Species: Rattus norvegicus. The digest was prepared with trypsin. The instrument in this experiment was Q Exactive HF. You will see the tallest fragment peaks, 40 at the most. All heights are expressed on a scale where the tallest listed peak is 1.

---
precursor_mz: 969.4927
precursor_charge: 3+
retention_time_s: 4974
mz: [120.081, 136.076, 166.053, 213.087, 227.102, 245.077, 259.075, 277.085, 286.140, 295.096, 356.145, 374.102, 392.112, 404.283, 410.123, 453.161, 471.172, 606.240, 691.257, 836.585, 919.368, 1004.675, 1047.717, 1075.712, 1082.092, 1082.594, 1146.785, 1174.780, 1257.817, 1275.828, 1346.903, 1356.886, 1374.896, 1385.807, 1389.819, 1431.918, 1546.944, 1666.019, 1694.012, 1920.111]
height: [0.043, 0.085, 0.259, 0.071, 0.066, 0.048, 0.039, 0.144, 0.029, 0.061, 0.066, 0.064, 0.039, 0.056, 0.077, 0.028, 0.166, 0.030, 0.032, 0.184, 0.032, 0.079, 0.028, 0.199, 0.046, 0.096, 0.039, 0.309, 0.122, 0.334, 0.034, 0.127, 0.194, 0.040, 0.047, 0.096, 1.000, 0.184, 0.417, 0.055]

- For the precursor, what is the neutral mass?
  It comes to 2905.456 Da, via (m/z − 1.00728) × 3.

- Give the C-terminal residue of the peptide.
  Methionine, M.

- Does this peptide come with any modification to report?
  Yes. Modification entry: a TMTpro tag on the N-terminus, a TMTpro tag on K2 and oxidation on M21.

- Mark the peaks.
  immonium F (120.08), immonium Y (136.08), y1 (166.05), int. PE (227.10), int. ED (245.08), y2-H2O (277.09), int. GLD (286.14), y2 (295.10), int. PEE (356.15), y3-H2O (392.11), b1 (404.28), y3 (410.12), int. PEED (471.17), int. PEEDYG (691.26), b2 (836.59), b4 (1004.68), a5 (1047.72), b5 (1075.71), b15²⁺ (1082.59), a6 (1146.79), b6 (1174.78), b7-H2O (1257.82), b7 (1275.83), a8 (1346.90), b8-H2O (1356.89), b8 (1374.90), b9 (1431.92), b10 (1546.94), a11 (1666.02), b11 (1694.01), b13 (1920.11)

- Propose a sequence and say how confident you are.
  [+304.2071]-VK[+304.2071]PAAVTVGDFPEEDYGLDEM[+15.9949]
Estimated confidence: 0.99